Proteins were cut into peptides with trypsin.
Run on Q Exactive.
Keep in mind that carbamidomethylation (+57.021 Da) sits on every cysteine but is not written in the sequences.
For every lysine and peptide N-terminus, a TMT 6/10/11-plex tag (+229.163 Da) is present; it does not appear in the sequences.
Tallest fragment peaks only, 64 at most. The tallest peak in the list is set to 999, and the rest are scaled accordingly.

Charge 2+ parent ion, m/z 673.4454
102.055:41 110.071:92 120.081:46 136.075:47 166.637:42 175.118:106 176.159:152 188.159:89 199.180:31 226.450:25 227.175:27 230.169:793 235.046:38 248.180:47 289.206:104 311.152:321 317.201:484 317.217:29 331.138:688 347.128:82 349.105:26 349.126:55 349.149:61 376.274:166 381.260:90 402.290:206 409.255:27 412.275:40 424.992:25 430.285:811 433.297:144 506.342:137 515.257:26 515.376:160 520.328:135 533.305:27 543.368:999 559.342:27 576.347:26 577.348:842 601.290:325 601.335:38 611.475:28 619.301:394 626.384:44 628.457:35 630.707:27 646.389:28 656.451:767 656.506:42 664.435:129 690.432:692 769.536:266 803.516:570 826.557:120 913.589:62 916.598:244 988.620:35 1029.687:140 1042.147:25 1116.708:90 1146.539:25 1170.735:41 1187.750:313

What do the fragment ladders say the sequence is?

The precursor, m/z 673.4454 with charge state 2+, has neutral mass 1344.876 Da.

y series, C-terminal residue first, counted from water plus a proton (19.018):
y1 376.274: +357.256 = K(+229.16)
y2 433.297: +57.023 = G
y3 520.328: +87.031 = S
y4 577.348: +57.020 = G
y5 690.432: +113.084 = L/I
y6 803.516: +113.084 = L/I
y7 916.598: +113.082 = L/I
y8 1029.687: +113.089 = L/I
Subtract the last y ion from the whole peptide (MH+): 316.20 = S with the terminal +229.16

b fragments, read from the N-terminus, starting with one proton (1.007):
b1 317.201: +316.194 = S with the terminal +229.16
b2 430.285: +113.084 = L/I
b3 543.368: +113.083 = L/I
b4 656.451: +113.083 = L/I
b5 769.536: +113.085 = L/I
b6 826.557: +57.021 = G
b7 913.589: +87.032 = S
Whole peptide (MH+, less water) minus the last b ion: 414.28 = maybe G + K(+229.16); order not shown

It matches SLIIIGSGK, which is 1344.875 Da by calculation. These steps cannot tell L from I.

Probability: 99%
What each peak is: 543.368 is b3, 577.348 is y4, 430.285 is b2, 230.169 is cleaved tag, 656.451 is b4, 690.432 is y5, 803.516 is y6, 317.201 is b1, 769.536 is b5, 916.598 is y7, 402.290 is a2, 376.274 is y1, 515.376 is a3, 433.297 is y2, 1029.687 is y8, 506.342 is y8-H2O^2, 520.328 is y3, 664.435 is p-H2O^2, 826.557 is b6, 289.206 is a1, 913.589 is b7, 412.275 is b2-H2O, 628.457 is a4, 199.180 is internal LI-CO, 227.175 is internal LI, 559.342 is y4-H2O